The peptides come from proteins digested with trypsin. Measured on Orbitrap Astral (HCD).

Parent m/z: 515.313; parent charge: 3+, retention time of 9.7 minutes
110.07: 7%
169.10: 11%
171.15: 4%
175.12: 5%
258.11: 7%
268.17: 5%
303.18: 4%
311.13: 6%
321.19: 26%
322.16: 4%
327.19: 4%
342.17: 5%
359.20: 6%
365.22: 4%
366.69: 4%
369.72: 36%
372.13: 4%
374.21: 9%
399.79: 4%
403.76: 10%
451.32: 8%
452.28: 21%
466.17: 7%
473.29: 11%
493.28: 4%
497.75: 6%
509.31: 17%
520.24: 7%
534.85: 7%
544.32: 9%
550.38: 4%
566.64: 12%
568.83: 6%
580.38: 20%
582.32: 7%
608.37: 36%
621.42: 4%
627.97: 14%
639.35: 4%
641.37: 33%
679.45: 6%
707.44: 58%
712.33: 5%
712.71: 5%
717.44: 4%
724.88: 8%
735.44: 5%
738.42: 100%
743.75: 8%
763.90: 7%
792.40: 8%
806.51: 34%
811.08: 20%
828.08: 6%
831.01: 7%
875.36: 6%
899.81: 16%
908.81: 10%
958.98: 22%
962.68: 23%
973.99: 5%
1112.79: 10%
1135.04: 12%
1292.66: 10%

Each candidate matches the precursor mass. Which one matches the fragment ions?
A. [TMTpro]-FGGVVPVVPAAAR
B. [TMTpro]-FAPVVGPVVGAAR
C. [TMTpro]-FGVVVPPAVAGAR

The answer is [TMTpro]-FGVVVPPAVAGAR, option C. Ion types: b and y; matched: 3 for A, 4 for B and 14 for C.

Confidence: firm, 99%
Peak assignments: 738.42 (y8) | 707.44 (b4) | 608.37 (b3) | 369.72 (y8++) | 806.51 (b5) | 641.37 (y7) | 321.19 (y7++) | 452.28 (b1) | 580.38 (a3) | 509.31 (b2) | 169.10 (int PA) | 473.29 (y5) | 374.21 (y4) | 544.32 (y6) | 679.45 (a4) | 175.12 (y1) | 365.22 (int VPPA) | 303.18 (y3)